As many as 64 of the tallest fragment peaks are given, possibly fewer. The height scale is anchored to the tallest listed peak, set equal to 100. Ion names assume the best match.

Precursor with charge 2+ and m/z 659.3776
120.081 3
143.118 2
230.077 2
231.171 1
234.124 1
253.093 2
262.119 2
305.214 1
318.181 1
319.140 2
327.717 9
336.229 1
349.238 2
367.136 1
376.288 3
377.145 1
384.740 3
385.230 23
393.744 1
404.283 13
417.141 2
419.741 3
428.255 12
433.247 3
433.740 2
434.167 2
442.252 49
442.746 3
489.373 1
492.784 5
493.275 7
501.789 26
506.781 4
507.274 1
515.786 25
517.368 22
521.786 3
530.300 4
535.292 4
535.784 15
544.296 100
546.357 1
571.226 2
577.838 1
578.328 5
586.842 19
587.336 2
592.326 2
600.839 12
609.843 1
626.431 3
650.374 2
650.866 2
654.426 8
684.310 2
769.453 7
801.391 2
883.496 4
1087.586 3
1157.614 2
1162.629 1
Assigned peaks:
| m/z | ion |
|---|---|
| 231.171 | y2 +IV |
| 801.391 | y7 |
| 404.283 | b1 +(+304.21)-V |
| 517.368 | b2 +I |
| 654.426 | b3 +H |
| 769.453 | b4 +D |
| 385.230 | b4 2+ |
| 883.496 | b5 +N |
| 442.252 | b5 2+ |
| 515.786 | b6 2+ +F |
| 1087.586 | b7 +G |
| 544.296 | b7 2+ |
| 600.839 | b8 2+ +I |
| 433.247 | b5-H2O 2+ |
| 433.740 | b5-NH3 2+ |
| 506.781 | b6-H2O 2+ |
| 507.274 | b6-NH3 2+ |
| 535.292 | b7-H2O 2+ |
| 535.784 | b7-NH3 2+ |
| 592.326 | b8-NH3 2+ |
| 376.288 | a1 |
| 489.373 | a2 |
| 626.431 | a3 |
| 650.374 | parent-H2O 2+ |
| 650.866 | parent-NH3 2+ |
| 230.077 | DN internal |
| 234.124 | NF-CO internal |
| 253.093 | HD internal |
| 262.119 | NF internal |
| 318.181 | FGI internal |
| 319.140 | NFG internal |
| 367.136 | HDN internal |
| 377.145 | DNF internal |
| 434.167 | DNFG internal |
| 120.081 | imm(F) |
| 305.214 | tag ion |
Candidates:
#1 (+304.21)-VIHDNFGIV (prob. 99%)
Mods: a TMTpro tag on the N-terminus
Formula: C55[13C]7H97N13[15N]2O16
Precursor error: -0.5 ppm
Share of listed intensity explained: 73%
Bond coverage: 8 of 8
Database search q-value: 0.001
Neutral mass: 1316.741 Da
Peptide ends: one end was not made by the enzyme

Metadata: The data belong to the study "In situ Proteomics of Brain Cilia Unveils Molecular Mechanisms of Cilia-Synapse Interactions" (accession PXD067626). Species of origin: Mus musculus. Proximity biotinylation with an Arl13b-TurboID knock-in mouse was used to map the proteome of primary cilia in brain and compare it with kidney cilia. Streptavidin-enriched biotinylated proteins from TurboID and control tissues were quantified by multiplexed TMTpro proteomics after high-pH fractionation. The sample: extract: streptavidin-enriched biotinylated proteins; fraction: fraction 5. Digest: trypsin. Acquired with HCD fragmentation.